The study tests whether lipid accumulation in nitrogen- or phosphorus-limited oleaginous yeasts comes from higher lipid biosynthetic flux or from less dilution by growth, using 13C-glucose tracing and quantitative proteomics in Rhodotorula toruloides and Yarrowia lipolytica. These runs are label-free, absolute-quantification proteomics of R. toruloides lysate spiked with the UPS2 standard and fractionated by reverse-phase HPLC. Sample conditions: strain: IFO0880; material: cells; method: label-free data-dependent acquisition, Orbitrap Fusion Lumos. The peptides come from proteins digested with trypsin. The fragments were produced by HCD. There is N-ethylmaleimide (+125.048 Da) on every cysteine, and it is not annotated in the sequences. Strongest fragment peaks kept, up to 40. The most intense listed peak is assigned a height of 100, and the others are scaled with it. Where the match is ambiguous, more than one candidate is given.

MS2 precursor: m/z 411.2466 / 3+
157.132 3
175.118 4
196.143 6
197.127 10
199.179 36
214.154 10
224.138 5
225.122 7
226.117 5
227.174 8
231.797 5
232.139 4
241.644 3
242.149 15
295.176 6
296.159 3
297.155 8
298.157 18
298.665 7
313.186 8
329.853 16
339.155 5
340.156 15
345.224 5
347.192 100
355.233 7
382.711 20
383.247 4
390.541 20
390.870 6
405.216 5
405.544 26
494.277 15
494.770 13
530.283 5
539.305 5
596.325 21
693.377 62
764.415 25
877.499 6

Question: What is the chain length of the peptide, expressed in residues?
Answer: Residues: 12.

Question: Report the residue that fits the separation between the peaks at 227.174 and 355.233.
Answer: The two peaks differ by 128.059; this matches glutamine (Q), residue mass 128.059.

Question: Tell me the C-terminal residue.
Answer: Residue: arginine (R).

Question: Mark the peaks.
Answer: y1 at 175.118; a2 at 199.179; int LQ-CO at 214.154; int APG at 226.117; b2 at 227.174; y2 at 232.139; y4 2+ at 241.644; int LQ at 242.149; y6 2+ at 298.665; int QLA at 313.186; y3 at 345.224; y7 2+ at 347.192; b3 at 355.233; y8 2+ at 382.711; y10-NH3 2+ at 494.770; y5 at 539.305; y6 at 596.325; y7 at 693.377; y8 at 764.415; y9 at 877.499

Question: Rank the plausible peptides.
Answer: LLQLAPGGHLGR
Confidence: 99%